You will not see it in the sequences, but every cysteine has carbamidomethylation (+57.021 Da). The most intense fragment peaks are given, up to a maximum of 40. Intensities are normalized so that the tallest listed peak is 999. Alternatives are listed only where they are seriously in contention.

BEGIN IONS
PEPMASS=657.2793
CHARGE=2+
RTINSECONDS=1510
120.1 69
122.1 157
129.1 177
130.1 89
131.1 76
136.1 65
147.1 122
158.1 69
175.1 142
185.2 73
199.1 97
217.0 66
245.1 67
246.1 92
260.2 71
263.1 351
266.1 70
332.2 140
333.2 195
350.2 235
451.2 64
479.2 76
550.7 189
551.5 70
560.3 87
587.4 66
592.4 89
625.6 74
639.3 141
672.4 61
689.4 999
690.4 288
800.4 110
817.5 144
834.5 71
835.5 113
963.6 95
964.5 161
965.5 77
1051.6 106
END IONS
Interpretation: M[Oxidation]DSFQPGSDSAR [0.99]
Modified residues: oxidation on M1 | Chemical formula: C52H80N16O22S | Monoisotopic mass: 1312.5354 Da | Intensity explained: 62% | Backbone bonds with an ion: 8 of 11 | Protein's organism: Trypanosoma brucei | Measured neutral mass: 1312.544 Da
What each peak is:
* 158.1 = y1-NH3
* 175.1 = y1
* 245.1 = b2-H2O
* 246.1 = y2
* 263.1 = b2
* 332.2 = b3-H2O
* 333.2 = y3
* 350.2 = b3
* 479.2 = b4-H2O
* 592.4 = y6
* 672.4 = y7-NH3
* 689.4 = y7
* 690.4 = y7 iso1
* 800.4 = y8-NH3
* 817.5 = y8
* 964.5 = y9
* 965.5 = y9 iso1
* 1051.6 = y10

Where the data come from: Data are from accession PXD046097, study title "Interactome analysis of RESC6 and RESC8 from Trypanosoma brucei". Species: Trypanosoma brucei. The study asks how the organizer protein RESC14 shapes protein interactions within the RNA editing substrate binding complex in Trypanosoma brucei mitochondria. RESC6 and RESC8 were TurboID-tagged in a RESC14 RNAi background, biotinylated mitochondrial proteins were pulled down with streptavidin, and the parental 29-13 cells served as the negative control. Recorded for this sample: strain: procyclic form 29-13; material: mitochondrial extract; extract: streptavidin pulldown of biotinylated proteins; genotype: RESC6-TurboID, RESC14 RNAi. Proteolytic enzyme: trypsin. Instrument and fragmentation method: Orbitrap Fusion Lumos, HCD. Fragment masses are of low resolution, good to about 0.5 m/z.